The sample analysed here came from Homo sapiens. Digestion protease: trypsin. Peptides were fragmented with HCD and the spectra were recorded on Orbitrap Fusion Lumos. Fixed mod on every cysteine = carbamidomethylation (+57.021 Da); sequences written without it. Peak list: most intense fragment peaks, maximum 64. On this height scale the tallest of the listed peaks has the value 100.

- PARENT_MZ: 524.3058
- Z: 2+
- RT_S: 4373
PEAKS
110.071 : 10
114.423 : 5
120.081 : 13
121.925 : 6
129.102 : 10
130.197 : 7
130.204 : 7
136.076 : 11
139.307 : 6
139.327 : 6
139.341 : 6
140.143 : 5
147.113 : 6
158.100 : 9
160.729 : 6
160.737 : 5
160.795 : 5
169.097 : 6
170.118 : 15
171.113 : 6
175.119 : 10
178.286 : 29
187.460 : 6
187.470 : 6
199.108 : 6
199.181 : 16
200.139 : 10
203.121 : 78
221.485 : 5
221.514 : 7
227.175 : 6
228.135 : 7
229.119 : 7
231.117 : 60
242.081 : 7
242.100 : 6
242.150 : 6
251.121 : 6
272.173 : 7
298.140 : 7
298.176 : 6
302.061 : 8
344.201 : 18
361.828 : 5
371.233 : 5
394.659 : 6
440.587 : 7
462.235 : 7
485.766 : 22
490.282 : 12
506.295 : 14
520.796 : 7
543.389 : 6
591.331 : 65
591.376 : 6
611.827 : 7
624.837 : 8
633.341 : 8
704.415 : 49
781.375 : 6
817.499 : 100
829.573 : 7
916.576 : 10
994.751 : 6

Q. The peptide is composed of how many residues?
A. 9 residues.

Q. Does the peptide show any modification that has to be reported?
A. The answer is no.

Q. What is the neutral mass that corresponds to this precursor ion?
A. The expression (m/z − 1.00728) × 2 evaluates to 1046.597 Da.

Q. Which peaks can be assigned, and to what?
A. {"y1+": 175.119, "y4+": 490.282, "y5+": 591.331, "y6+": 704.415, "y7+": 817.499, "y8+": 916.576, "b2+": 231.117, "b3+": 344.201, "a2+": 203.121, "int LL-CO": 199.181, "int LL": 227.175}

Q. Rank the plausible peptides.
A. MVLLTMIAR [99%]

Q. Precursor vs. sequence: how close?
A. The calculated m/z comes out at 524.3063, for an error of -1.0 ppm.

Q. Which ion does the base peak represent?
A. The annotation at m/z 817.499 is y7+, which stands for the last 7 residues (LLTMIAR), charge 1+.

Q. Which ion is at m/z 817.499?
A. The peak at m/z 817.499 comes from y7+, that is, the last 7 residues (LLTMIAR), charge 1+.

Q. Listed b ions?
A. b2 and b3.